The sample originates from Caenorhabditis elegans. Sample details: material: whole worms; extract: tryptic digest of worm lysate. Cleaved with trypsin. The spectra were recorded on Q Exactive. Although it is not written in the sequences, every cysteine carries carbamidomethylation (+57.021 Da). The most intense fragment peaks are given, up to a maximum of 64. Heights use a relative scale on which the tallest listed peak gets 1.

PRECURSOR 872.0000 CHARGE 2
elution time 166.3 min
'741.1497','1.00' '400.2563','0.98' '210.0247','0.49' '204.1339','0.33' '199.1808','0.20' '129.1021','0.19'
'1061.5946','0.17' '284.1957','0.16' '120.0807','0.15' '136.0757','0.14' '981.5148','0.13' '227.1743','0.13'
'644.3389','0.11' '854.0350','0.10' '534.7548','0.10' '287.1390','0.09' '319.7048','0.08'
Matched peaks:
204.1339 y2 +GK
400.2563 y4 +PV
1061.5946 y11
227.1743 b2 +IL
284.1957 b3 +G
129.1021 y1-H2O
199.1808 a2
136.0757 imm Y
Possible identities:
  ILGLGDLGTYGIGIPVGK | fairly confident
Error: -7.1 ppm | Backbone bonds with an ion: 5 of 17 | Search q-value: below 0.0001 | From protein: Malic enzyme (men-1, Q9U296) | Position in protein: 194-211 | Organism: Caenorhabditis elegans | Residues whose order the peaks leave open: L4-L7, G8-I14, P15-V16, G17-K18